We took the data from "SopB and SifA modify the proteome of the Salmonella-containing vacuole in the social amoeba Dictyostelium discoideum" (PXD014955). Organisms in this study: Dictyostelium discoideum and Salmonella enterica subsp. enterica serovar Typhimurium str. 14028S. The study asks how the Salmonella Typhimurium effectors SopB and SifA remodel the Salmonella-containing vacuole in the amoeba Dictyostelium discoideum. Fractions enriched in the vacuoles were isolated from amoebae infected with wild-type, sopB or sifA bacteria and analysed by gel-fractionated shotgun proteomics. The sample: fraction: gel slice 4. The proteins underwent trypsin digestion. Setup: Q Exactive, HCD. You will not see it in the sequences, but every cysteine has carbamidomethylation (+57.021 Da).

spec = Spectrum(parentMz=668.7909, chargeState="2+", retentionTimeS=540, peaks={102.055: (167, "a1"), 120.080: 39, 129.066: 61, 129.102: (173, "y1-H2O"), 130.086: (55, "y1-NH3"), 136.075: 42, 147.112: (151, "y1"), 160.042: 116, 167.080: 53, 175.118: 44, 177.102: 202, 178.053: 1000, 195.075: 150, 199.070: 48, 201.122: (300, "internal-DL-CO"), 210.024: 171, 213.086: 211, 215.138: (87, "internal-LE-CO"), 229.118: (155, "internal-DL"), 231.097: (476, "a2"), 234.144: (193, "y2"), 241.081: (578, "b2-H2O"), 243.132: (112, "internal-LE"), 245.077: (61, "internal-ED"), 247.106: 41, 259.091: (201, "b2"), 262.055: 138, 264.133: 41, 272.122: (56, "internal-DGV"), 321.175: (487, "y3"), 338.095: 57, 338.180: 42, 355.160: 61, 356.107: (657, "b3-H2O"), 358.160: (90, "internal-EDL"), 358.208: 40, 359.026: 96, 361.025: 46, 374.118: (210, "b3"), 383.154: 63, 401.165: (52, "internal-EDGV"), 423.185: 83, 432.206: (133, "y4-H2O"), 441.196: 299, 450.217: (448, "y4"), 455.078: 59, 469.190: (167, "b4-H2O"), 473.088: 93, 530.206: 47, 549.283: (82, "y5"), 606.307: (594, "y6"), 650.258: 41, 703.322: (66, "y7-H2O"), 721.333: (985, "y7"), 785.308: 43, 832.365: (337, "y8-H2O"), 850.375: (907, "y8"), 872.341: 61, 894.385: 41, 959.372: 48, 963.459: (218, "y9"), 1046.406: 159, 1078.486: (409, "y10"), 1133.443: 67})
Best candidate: EEDLEDGVESSK (99%)
Explained intensity: 69%
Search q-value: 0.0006
Source protein: Methylcrotonoyl-CoA carboxylase subunit alpha, mitochondrial (mccA, Q54KE6)
Residues: 202-213
Precursor neutral mass: 1335.567 Da